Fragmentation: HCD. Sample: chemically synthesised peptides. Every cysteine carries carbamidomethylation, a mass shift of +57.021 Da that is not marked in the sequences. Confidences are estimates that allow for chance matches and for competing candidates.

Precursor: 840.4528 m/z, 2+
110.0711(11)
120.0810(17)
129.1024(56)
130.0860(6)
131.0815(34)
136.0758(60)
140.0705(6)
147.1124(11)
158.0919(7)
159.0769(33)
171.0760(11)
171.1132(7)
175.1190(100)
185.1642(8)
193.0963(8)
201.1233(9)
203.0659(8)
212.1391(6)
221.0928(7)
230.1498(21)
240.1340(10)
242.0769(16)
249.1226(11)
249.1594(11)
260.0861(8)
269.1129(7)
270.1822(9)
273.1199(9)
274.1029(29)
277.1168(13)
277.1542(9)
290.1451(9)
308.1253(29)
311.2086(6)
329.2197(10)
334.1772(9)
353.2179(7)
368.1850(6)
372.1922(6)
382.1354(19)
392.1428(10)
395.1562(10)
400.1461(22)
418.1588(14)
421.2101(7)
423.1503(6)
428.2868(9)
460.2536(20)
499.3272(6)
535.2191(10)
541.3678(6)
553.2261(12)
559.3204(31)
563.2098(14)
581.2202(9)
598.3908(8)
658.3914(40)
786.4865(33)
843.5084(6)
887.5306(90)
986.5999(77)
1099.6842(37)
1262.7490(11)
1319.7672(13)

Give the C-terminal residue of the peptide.
R, that is, arginine.

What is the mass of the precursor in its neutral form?
Mass (neutral) 1678.891 Da, computed as (m/z − 1.00728) × 2.

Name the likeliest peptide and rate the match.
SADSGYLVTKVVAVDR (secure, 99%)

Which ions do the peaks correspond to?
131.0815 -> a2; 136.0758 -> imm(Y); 158.0919 -> y1-NH3; 159.0769 -> b2; 171.1132 -> int(VA); 175.1190 -> y1; 193.0963 -> int(GY-CO); 201.1233 -> int(VT); 203.0659 -> int(DS); 212.1391 -> int(TK-H2O); 221.0928 -> int(GY); 230.1498 -> int(TK); 242.0769 -> int(DSG-H2O); 249.1594 -> int(YL-CO); 260.0861 -> int(DSG); 270.1822 -> int(VVA); 273.1199 -> y2-NH3; 274.1029 -> b3; 277.1542 -> int(YL); 290.1451 -> y2; 308.1253 -> int(SGY); 311.2086 -> int(VTK-H2O); 329.2197 -> int(VTK); 334.1772 -> int(GYL); 372.1922 -> y3-NH3; 400.1461 -> b5-H2O; 418.1588 -> b5; 421.2101 -> int(SGYL); 423.1503 -> int(DSGY); 428.2868 -> int(VTKV); 460.2536 -> y4; 553.2261 -> a6; 559.3204 -> y5; 563.2098 -> b6-H2O; 581.2202 -> b6; 658.3914 -> y6; 786.4865 -> y7; 887.5306 -> y8; 986.5999 -> y9; 1099.6842 -> y10; 1262.7490 -> y11; 1319.7672 -> y12

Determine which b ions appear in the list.
b2, b3, b5 and b6.

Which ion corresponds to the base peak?
The m/z 175.1190 peak is y1, meaning the last residue (R), charge 1+.

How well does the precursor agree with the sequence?
The deviation from the calculated m/z of 840.4518 is +1.2 ppm.